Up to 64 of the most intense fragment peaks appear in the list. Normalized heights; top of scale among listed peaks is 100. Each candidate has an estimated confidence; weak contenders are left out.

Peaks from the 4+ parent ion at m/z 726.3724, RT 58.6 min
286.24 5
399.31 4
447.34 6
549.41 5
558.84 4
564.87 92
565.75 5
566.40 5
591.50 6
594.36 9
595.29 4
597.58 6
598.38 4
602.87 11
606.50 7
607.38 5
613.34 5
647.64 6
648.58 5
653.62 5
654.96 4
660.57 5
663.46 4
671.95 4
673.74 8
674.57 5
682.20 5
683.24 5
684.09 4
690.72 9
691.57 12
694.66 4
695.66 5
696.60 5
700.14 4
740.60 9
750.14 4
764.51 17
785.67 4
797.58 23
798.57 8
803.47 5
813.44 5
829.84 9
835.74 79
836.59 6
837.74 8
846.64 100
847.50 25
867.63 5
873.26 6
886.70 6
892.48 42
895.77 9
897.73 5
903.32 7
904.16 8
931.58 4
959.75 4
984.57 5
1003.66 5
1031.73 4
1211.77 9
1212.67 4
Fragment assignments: {"b3": 286.24, "b4": 399.31, "y18³⁺": 564.87, "y19³⁺": 602.87, "b6": 613.34, "y16²⁺": 740.60, "y23³⁺": 764.51, "y8": 803.47, "y25-H2O³⁺ or y25-NH3³⁺": 829.84, "y25³⁺": 835.74, "y18²⁺": 846.64, "y27³⁺": 892.48, "b9": 984.57, "b11": 1211.77}
Possible identities:
- DLGIDVDKQLNPN(deam)GGAIALGHPVGASGC(cam)R (weak, 60%)
- DLGIDVDKQLNPNGGAIALGHPVGASGC(cam)R picked at isotope +1 (very weak, 25%)
Deamidation and a 13C precursor both add about 1 Da.
Observed mass: 2901.460 Da

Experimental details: Experimental condition: organism: Mus musculus gut microbiota; material: stool; treatment: 15N-labelled diet; mixture: labelled sample plus unlabelled day 0 reference. Enzyme: trypsin. Run on LTQ Orbitrap Elite, fragmented with CID. Fragment tolerance: 0.5 m/z.